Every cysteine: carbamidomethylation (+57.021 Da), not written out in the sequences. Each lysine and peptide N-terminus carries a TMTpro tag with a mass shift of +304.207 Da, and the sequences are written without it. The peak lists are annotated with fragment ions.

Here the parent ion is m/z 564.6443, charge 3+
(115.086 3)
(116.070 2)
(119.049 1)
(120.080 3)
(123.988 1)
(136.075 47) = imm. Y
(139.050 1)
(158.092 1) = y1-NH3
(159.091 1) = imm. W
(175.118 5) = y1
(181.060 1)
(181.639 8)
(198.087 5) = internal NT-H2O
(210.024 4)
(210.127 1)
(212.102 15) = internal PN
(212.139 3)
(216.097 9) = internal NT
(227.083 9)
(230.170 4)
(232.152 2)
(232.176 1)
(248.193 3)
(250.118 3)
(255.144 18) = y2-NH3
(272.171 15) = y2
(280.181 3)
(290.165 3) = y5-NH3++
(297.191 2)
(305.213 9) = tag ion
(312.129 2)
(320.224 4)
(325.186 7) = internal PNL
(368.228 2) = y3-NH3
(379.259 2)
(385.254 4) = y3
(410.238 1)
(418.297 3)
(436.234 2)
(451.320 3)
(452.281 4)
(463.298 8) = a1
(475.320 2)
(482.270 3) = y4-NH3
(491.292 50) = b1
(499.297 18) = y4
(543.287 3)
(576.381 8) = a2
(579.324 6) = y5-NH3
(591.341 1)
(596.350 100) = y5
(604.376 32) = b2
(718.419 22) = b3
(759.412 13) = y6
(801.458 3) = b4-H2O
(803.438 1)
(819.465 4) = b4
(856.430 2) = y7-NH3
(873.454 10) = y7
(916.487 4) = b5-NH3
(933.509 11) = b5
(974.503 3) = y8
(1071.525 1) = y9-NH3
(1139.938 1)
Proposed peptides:
1) WLNTNYPNLPR 0.99
Error: -0.3 ppm
Cleavages seen: 10 of 10
Stretches of unproven order: none

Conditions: The protein sample was treated with trypsin for digestion. The instrument used was Orbitrap Exploris 480. The peak lists were processed by MaxQuant, which moves fragments of known charge to their 1+ m/z.